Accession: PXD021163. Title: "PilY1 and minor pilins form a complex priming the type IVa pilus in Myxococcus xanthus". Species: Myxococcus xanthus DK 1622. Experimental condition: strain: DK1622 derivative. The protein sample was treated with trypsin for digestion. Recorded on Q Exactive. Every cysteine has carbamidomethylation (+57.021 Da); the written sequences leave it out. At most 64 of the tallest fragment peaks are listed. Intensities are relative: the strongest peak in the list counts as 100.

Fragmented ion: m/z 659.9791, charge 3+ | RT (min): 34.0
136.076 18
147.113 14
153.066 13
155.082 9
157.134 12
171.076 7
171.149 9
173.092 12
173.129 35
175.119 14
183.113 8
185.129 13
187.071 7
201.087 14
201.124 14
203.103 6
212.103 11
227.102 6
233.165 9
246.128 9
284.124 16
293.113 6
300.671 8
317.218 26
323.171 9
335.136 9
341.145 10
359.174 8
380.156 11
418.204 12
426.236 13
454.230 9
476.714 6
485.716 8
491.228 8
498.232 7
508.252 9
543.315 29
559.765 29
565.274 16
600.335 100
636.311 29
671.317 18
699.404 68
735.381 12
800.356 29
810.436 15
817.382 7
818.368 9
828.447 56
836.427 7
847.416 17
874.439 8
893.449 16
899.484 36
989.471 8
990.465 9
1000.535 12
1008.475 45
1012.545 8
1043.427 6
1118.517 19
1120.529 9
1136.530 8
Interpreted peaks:
  136.076 imm Y
  147.113 y1
  155.082 int GP
  173.092 int TA
  187.071 b2
  201.087 int AE
  212.103 int PN
  227.102 int PE
  284.124 b3
  293.113 int YE
  300.671 y6++
  317.218 y3
  341.145 int GPEG
  380.156 b4-H2O
  508.252 b5-H2O
  543.315 y5
  600.335 y6
  671.317 b6-H2O
  699.404 y7
  800.356 b7-H2O
  810.436 y8-H2O
  818.368 b7
  828.447 y8
  899.484 y9
  989.471 prec++
  1000.535 y10
Best match: EGPNKYECTAEVGPEGIK [99%]
Elemental formula: C84H132N22O31S | Intensity explained: 54% | Bonds covered: 11 of 17 | Species: Myxococcus xanthus | Precursor neutral mass: 1976.915 Da | Stretches of unproven order: E1-G2, N4-E7, P14-E15, G16-I17